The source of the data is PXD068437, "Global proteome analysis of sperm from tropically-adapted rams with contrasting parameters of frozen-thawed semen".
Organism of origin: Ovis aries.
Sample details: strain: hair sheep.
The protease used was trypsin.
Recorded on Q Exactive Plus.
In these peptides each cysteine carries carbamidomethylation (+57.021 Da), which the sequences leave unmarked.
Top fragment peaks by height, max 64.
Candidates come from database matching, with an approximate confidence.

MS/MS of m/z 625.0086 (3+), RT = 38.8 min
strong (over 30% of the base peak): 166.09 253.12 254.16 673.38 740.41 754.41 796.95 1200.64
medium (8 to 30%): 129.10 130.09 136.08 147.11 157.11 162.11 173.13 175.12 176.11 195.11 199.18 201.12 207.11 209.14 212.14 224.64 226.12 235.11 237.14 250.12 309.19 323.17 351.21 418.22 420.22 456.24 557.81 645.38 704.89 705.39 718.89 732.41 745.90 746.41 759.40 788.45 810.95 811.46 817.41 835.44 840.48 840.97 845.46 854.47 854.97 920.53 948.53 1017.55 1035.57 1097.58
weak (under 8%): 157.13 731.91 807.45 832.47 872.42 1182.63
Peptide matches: {"RPPPPQPSTRPPQALSF": "near certain, 99%"}
PTMs: none
Chemical formula: C85H133N25O23
Calculated monoisotopic mass: 1872.0006 Da
Error: +1.8 ppm
Explained intensity: 56%
Bond coverage: 9 of 16
Observed mass: 1872.004 Da
Order not shown by the fragments: R1-P2, P5-Q6, P7-R10, P11-Q13
Peaks accounted for:
mz,ion
166.09,y1
253.12,y2
759.40,y7
1200.64,y11
254.16,b2
351.21,b3
176.11,b3(2+)
224.64,b4(2+)
673.38,b6
557.81,b10(2+)
718.89,b13(2+)
754.41,b14(2+)
810.95,b15(2+)
854.47,b16(2+)
235.11,y2-18
1182.63,y11-18
237.14,b2-17
1097.58,b10-17
745.90,b14-17(2+)
845.46,b16-18(2+)
645.38,a6
173.13,internal LS-28
195.11,internal PP
201.12,internal LS
226.12,internal PQ
323.17,internal PPQ
420.22,internal PPPQ
811.46,b15(2+) iso1
854.97,b16(2+) iso1